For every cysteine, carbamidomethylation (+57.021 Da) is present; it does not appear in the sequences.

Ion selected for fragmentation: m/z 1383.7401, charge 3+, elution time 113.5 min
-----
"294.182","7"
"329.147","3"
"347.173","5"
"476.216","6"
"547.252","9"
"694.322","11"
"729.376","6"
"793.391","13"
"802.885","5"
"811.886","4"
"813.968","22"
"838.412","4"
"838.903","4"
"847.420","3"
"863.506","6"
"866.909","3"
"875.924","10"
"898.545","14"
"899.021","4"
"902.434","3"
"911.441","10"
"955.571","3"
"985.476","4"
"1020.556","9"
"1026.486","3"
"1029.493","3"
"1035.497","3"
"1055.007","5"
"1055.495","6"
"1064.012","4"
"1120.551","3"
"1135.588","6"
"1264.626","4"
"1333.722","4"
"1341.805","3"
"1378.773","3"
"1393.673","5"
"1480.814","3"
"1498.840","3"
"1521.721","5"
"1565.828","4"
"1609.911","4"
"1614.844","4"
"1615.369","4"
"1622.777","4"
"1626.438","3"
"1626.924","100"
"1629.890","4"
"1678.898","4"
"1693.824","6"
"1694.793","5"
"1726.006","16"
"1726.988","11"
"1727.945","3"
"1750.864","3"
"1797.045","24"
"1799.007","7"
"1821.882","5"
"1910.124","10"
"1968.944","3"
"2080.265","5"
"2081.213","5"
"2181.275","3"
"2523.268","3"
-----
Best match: AFQEAFVKVDEEGATAGAFTGLIAVPTSSLSRPPPSLLFK (prob. 99%)
Elemental formula: C191H298N46O57 | Precursor mass error: +3.6 ppm | Intensity explained: 84% | Bonds covered: 25 of 39 | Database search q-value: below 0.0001 | From protein: Antichymotrypsin-1 (Q03383) | Measured neutral mass: 4148.198 Da
Fragment annotation:
m/z 1626.924: y15
m/z 1797.045: y17
m/z 813.968: y15++
m/z 1726.006: y16
m/z 898.545: y8
m/z 793.391: b7
m/z 694.322: b6
m/z 875.924: b17++
m/z 911.441: b18++
m/z 1910.124: y18
m/z 547.252: b5
m/z 1020.556: b9
m/z 294.182: y2
m/z 476.216: b4
m/z 863.506: y16++
m/z 1693.824: b16
m/z 1135.588: b10
m/z 1055.495: b21-NH3++
m/z 802.885: b15-H2O++
m/z 347.173: b3
m/z 1055.007: b21-H2O++
m/z 1521.721: b14
m/z 1393.673: b12
m/z 1821.882: b18
m/z 899.021: y17++
m/z 838.412: b16-H2O++
m/z 1622.777: b15
m/z 811.886: b15++
m/z 1064.012: b21++
m/z 838.903: b16-NH3++
m/z 1678.898: y33++
m/z 1264.626: b11
m/z 1609.911: y15-NH3
m/z 1614.844: y32++
m/z 1120.551: b22++
m/z 847.420: b16++
m/z 329.147: internal QEA
m/z 866.909: b17-H2O++
m/z 955.571: y18++
m/z 1968.944: b19
m/z 2523.268: b25
m/z 902.434: b18-H2O++
m/z 2181.275: y21
m/z 1026.486: b20-H2O++
m/z 1035.497: b20++
m/z 1341.805: y12
m/z 1378.773: y28++

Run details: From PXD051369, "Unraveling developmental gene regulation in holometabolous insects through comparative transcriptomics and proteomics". The sample was sourced from Bombyx mori. Recorded for this sample: material: whole animal; time: pupa, day 3 post-pupation; stage: pupa. Protease for the digest: trypsin. Recorded with HCD fragmentation (instrument: Orbitrap Exploris 480).